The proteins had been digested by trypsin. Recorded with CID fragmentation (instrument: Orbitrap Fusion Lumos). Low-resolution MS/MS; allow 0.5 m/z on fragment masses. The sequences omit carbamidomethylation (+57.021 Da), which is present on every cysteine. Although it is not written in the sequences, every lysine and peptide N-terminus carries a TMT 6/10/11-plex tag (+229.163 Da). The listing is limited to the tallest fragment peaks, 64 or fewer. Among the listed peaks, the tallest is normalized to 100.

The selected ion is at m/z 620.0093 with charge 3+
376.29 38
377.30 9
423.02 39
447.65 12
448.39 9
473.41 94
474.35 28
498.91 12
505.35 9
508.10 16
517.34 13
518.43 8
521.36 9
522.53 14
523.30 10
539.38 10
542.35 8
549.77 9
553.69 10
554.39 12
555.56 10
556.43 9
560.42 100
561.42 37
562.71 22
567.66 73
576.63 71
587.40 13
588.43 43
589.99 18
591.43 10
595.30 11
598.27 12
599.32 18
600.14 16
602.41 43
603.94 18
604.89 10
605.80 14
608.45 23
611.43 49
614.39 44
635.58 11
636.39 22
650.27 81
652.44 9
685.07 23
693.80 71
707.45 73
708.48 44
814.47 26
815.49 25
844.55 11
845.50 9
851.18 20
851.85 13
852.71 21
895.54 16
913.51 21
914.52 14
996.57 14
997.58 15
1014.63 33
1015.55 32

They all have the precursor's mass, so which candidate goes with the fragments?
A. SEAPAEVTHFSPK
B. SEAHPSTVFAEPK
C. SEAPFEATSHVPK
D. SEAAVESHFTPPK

A. Matched b and y ion counts: 17 for A, 6 for B, 6 for C and 7 for D.

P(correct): 99%
Marked peaks: 376.29 is y1, 377.30 is y1 iso1, 423.02 is y5++, 473.41 is y2, 474.35 is y2 iso1, 508.10 is b8++, 517.34 is b3, 560.42 is y3, 561.42 is y3 iso1, 576.63 is b9++, 587.40 is y8++, 650.27 is b10++, 693.80 is b11++, 707.45 is y4, 708.48 is y4 iso1, 814.47 is b6, 844.55 is y5, 895.54 is b7-H2O, 913.51 is b7, 914.52 is b7 iso1, 996.57 is b8-H2O, 1014.63 is b8